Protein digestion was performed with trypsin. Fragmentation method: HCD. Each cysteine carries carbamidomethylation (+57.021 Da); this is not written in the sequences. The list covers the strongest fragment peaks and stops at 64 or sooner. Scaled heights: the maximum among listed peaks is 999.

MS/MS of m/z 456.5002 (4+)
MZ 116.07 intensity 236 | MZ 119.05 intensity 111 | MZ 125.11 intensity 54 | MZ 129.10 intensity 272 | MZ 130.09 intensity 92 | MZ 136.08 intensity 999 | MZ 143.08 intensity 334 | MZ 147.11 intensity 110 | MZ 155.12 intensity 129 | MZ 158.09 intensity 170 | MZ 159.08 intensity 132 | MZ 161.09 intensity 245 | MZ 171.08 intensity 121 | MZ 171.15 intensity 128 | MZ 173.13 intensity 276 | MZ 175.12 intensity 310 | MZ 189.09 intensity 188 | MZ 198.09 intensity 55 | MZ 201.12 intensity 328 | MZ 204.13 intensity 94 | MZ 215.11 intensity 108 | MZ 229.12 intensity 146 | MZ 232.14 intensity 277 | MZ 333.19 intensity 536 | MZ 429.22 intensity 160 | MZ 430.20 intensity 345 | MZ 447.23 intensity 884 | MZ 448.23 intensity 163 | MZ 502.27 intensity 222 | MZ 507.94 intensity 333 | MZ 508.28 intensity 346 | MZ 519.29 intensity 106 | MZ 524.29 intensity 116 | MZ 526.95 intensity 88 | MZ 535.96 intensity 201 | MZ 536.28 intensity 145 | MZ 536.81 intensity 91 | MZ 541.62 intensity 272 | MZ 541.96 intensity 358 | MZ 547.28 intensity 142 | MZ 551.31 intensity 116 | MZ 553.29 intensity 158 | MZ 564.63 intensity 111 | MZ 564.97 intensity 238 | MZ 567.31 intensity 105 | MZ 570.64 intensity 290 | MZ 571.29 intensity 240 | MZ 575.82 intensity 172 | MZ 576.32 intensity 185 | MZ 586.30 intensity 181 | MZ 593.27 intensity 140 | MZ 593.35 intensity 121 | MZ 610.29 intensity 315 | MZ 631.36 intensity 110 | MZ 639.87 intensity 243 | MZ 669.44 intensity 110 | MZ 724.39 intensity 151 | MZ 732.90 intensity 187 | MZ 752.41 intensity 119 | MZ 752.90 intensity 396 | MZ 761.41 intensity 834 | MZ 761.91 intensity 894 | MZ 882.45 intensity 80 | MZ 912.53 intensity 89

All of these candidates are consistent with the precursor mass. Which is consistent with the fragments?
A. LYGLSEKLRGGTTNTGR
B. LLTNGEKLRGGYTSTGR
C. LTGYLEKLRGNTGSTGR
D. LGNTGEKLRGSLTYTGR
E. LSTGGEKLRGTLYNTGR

Answer: E

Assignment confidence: 0.99
Peak labels: 136.08 is immonium Y, 158.09 is y1-NH3, 159.08 is int. TG, 161.09 is int. ST-CO, 171.08 is int. ST-H2O, 173.13 is a2, 175.12 is y1, 189.09 is int. ST, 201.12 is b2, 215.11 is y2-NH3, 232.14 is y2, 333.19 is y3, 429.22 is y4-H2O, 430.20 is y4-NH3, 447.23 is y4, 507.94 is y14³⁺, 508.28 is y14³⁺ M+1, 541.62 is y15³⁺, 541.96 is y15³⁺ M+1, 567.31 is y10-NH3²⁺, 570.64 is y16³⁺, 575.82 is y10²⁺, 576.32 is y10²⁺ M+1, 593.27 is y5-NH3, 610.29 is y5, 631.36 is y11-NH3²⁺, 639.87 is y11²⁺, 724.39 is y13-NH3²⁺, 732.90 is y13²⁺, 752.41 is y14-H2O²⁺, 752.90 is y14-NH3²⁺, 761.41 is y14²⁺, 761.91 is y14²⁺ M+1